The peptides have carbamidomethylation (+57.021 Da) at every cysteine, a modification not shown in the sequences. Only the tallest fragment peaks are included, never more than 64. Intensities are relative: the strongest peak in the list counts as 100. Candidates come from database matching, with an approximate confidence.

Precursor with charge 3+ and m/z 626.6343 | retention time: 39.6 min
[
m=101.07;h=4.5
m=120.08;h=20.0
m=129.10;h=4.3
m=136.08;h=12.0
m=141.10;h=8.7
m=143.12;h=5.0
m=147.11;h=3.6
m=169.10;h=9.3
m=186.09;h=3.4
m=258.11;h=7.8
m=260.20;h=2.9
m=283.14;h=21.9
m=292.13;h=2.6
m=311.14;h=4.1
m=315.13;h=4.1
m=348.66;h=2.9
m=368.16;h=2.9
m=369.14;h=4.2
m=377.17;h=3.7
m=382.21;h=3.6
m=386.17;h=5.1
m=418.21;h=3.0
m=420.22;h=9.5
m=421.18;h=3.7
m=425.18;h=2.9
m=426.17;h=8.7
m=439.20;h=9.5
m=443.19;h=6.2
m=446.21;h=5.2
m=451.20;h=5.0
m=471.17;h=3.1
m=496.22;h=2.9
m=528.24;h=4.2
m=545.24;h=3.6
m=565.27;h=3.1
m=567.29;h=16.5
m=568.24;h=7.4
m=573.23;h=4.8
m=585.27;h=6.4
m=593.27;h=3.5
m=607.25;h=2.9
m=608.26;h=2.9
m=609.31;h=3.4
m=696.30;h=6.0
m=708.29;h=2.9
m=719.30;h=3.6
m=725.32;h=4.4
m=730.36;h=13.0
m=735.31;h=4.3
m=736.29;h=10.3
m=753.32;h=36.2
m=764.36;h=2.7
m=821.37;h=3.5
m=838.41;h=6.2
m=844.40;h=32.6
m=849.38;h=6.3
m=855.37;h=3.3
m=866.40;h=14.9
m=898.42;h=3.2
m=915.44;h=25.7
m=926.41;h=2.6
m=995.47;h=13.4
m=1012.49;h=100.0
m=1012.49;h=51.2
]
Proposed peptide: FYQEQGIPANYFCLK - near certain
PTMs: only the fixed ones; Calculated mass: 1876.8818 Da; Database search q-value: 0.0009; Observed mass: 1876.881 Da; Order not shown by the fragments: F1-Y2
Explained peaks: 101.07 = immonium Q; 120.08 = immonium F; 129.10 = y1-H2O; 136.08 = immonium Y; 141.10 = int(PA-CO); 147.11 = y1; 169.10 = int(PA); 186.09 = int(QG); 258.11 = int(QE); 260.20 = y2; 283.14 = a2; 292.13 = int(YQ); 311.14 = b2; 315.13 = int(EQG); 420.22 = y3; 425.18 = int(NYF); 439.20 = b3; 443.19 = int(QEQG); 567.29 = y4; 568.24 = b4; 593.27 = int(PANYF); 696.30 = b5; 725.32 = a6; 730.36 = y5; 735.31 = b6-H2O; 736.29 = b6-NH3; 753.32 = b6; 838.41 = a7; 844.40 = y6; 849.38 = b7-NH3; 866.40 = b7; 898.42 = y7-NH3; 915.44 = y7; 995.47 = y8-NH3; 1012.49 = y8

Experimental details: Sample from Ornithodoros moubata. Saliva of adult Ornithodoros moubata ticks was analysed separately for females and males to characterise the salivary proteome. Three biological replicate saliva pools per sex were run by label-free DDA LC-MS/MS. Sample conditions: material: saliva; time: adult. The peptides come from proteins digested with trypsin. The experiment used TripleTOF 6600 as its mass spectrometer.